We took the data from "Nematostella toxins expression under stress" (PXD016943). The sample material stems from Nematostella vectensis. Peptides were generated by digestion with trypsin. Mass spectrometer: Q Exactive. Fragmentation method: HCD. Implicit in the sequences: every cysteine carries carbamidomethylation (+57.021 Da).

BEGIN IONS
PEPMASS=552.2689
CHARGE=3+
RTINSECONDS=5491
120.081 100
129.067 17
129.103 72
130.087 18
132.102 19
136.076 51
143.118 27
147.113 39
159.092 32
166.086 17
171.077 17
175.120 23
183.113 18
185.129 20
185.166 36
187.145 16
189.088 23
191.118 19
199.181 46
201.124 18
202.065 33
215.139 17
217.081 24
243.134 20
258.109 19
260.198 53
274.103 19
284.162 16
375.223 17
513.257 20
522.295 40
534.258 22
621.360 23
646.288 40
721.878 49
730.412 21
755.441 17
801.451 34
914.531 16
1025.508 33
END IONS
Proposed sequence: KMEQEMEQVFDIK
ID confidence: very high, 99%
Not ruled out: n/a
Mods: none; Formula: C71H115N17O24S2; Theoretical neutral mass: 1653.7742 Da; Error: +6.4 ppm; Protein: Septin (NEMVEDRAFT_v1g172695, A7SP25); Residues whose order the peaks leave open: K1-E5, M6-Q8
Ion assignments:
  120.081 immonium F
  129.103 y1-H2O
  130.087 y1-NH3
  147.113 y1
  260.198 y2
  375.223 y3
  522.295 y4
  621.360 y5
  646.288 b5